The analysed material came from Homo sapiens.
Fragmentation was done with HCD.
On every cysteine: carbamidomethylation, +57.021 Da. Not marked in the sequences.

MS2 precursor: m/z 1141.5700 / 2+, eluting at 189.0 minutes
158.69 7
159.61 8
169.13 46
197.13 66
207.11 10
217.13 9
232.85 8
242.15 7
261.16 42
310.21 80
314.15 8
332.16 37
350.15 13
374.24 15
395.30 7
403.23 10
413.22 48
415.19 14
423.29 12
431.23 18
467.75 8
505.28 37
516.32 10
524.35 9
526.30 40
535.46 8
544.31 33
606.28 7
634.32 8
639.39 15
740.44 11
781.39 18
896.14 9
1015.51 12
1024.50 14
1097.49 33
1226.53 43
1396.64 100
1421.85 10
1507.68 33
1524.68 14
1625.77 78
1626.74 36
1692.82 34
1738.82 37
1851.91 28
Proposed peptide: SFPVLLTQGLESNDFEMLNK
Conf.: high, 99%
Mods: none; Monoisotopic mass: 2281.1300 Da; Mass error: -2.0 ppm; Bonds covered: 13 of 19; Taxon: Homo sapiens; Measured neutral mass: 2281.125 Da
Explained peaks:
* 1396.64 = y12+
* 310.21 = int. PVL
* 1625.77 = y14+
* 197.13 = int. PV
* 413.22 = b4-H2O+
* 169.13 = int. PV-CO
* 1226.53 = y10+
* 261.16 = y2+
* 526.30 = b5-H2O+
* 332.16 = b3+
* 1738.82 = y15+
* 505.28 = y4+
* 1507.68 = y13-NH3+
* 1097.49 = y9+
* 544.31 = b5+
* 1851.91 = y16+
* 431.23 = b4+
* 781.39 = y6+
* 374.24 = y3+
* 639.39 = b6-H2O+
* 1524.68 = y13+
* 423.29 = int. PVLL
* 1015.51 = y18-H2O++
* 740.44 = b7-H2O+
* 207.11 = a2+
* 516.32 = a5+
* 634.32 = y5+
* 314.15 = b3-H2O+